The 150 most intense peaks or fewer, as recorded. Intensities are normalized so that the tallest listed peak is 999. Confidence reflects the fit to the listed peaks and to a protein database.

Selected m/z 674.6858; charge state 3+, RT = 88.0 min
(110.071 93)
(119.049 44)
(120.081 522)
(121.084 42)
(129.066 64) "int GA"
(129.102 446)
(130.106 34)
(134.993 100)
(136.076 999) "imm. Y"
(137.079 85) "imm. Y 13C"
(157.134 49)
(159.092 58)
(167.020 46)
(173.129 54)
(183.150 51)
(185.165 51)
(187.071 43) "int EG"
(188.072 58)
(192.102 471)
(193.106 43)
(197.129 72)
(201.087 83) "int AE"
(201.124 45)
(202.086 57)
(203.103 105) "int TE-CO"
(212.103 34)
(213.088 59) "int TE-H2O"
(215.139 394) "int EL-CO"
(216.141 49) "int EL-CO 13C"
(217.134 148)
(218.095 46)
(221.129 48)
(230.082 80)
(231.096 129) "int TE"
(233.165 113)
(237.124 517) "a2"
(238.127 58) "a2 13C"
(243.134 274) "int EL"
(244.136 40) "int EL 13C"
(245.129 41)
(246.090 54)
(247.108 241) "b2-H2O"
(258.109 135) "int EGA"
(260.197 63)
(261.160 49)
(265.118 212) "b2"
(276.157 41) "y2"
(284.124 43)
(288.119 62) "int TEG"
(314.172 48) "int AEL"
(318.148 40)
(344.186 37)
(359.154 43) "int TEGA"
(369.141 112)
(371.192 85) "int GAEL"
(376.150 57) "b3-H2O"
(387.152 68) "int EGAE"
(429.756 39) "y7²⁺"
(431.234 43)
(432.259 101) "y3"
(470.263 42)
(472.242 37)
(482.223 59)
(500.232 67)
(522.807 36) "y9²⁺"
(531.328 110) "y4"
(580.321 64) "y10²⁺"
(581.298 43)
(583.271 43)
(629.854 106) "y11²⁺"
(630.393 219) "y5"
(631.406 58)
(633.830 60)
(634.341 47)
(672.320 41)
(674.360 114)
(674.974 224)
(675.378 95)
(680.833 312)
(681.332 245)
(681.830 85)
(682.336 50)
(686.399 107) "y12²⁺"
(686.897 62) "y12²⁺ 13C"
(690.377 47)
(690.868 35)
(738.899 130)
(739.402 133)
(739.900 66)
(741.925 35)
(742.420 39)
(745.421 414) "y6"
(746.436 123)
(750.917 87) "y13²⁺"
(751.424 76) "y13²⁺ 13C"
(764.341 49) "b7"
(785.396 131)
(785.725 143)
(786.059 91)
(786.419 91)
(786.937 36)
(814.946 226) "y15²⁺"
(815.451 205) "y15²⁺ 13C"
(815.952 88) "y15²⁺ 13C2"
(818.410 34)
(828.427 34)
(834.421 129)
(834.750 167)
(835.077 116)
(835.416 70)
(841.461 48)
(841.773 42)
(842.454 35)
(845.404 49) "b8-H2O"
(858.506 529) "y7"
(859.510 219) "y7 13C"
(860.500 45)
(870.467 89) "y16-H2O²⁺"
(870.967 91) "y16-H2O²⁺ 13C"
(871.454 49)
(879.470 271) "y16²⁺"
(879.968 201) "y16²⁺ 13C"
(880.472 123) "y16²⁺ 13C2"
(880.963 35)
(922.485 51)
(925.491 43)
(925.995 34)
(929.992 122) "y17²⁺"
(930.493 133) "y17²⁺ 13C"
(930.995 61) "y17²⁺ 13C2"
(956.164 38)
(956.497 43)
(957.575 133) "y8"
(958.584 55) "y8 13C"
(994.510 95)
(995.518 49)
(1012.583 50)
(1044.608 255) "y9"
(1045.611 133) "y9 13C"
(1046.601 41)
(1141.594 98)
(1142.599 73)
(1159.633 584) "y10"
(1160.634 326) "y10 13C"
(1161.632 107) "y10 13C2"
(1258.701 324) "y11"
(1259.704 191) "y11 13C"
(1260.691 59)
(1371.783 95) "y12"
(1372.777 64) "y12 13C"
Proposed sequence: YTEGAELVDSVLDVVRKE
Confidence: confident, 99%
Other candidates: nothing close
Theoretical neutral mass: 2021.0317 Da | Precursor error: +1.9 ppm | Cleavages seen: 15 of 17 | Precursor neutral mass: 2021.036 Da

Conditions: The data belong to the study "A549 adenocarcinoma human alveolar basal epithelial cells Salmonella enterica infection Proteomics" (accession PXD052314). Species in the dataset: Escherichia coli and Homo sapiens. Sample details: strain: A549; material: cells. No enzymatic digestion preceded the measurement of these peptides. Spectra were recorded on Orbitrap Exploris 480 using HCD fragmentation.